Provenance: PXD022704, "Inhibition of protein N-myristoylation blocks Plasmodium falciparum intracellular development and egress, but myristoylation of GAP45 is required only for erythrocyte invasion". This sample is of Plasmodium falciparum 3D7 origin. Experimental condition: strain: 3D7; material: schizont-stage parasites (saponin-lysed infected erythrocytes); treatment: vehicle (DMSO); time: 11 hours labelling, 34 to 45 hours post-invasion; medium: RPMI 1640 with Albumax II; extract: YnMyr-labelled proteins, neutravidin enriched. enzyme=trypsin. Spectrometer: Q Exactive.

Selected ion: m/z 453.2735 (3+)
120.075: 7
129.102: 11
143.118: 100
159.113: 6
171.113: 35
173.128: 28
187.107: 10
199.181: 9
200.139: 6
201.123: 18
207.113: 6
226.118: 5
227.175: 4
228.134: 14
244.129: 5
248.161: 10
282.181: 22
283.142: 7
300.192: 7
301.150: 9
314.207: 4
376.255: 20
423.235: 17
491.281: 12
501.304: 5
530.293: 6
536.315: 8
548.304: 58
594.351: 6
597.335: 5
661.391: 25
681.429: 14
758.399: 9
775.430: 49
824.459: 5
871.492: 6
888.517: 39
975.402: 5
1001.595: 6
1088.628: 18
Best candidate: GIVSLLNLGN[Deamidated]KTK
Probability correct: 0.99
PTMs: deamidation on N10; Elemental formula: C60H108N16O19; Theoretical neutral mass: 1356.7977 Da; Mass error: +0.7 ppm; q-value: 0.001; Taxon: Plasmodium falciparum; Measured neutral mass: 1356.799 Da
What each peak is: 129.102 y1-H2O; 143.118 a2; 159.113 VS-CO internal; 171.113 b2; 173.128 SL-CO internal; 187.107 VS internal; 199.181 LL-CO internal; 200.139 LN-CO internal; 201.123 SL internal; 227.175 LL internal; 228.134 LN internal; 244.129 N[Deamidated]K internal; 248.161 y2; 282.181 IVS-H2O internal; 300.192 IVS internal; 301.150 GN[Deamidated]K internal; 314.207 SLL internal; 376.255 y3; 491.281 y4; 501.304 y9²⁺; 530.293 y5-H2O; 536.315 y10-NH3²⁺; 548.304 y5; 594.351 y11²⁺; 661.391 y6; 758.399 y7-NH3; 775.430 y7; 871.492 y8-NH3; 888.517 y8; 1001.595 y9; 1088.628 y10